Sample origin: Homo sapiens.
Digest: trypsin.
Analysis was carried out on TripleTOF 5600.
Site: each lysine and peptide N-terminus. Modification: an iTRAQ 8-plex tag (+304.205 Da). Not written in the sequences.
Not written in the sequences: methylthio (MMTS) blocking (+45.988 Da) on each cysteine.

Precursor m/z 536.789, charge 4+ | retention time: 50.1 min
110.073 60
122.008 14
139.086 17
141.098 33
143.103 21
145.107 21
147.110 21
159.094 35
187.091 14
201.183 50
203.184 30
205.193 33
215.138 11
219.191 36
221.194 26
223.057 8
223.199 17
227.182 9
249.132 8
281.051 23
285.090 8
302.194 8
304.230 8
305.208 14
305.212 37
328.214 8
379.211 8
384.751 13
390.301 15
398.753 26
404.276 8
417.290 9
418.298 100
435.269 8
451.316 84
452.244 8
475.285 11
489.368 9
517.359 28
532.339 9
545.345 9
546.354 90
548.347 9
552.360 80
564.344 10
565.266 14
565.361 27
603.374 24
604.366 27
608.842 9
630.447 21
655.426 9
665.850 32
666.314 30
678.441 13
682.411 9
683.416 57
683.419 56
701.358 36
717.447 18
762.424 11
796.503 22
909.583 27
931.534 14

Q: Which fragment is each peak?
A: 451.316 (y1+ +K), 552.360 (y2+ +T), 701.358 (y3+ +C), 418.298 (b1+ +I), 546.354 (b2+ +Q), 683.416 (b3+ +H), 796.503 (b4+ +I), 398.753 (b4++), 909.583 (b5+ +L), 665.850 (b9++), 666.314 (y9-NH3++), 390.301 (a1+), 655.426 (a3+), 379.211 (QHI internal), 110.073 (H immonium), 305.212 (tag ion)

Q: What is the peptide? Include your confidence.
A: {"IQHILCTGNLCTK": "99%"}

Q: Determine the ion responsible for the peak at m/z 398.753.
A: That's b4++ at m/z 398.753, in other words the first 4 residues (IQHI), charge 2+.

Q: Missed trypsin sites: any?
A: Missed sites: 0.

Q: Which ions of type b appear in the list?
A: b1, b2, b3, b4, b5 and b9.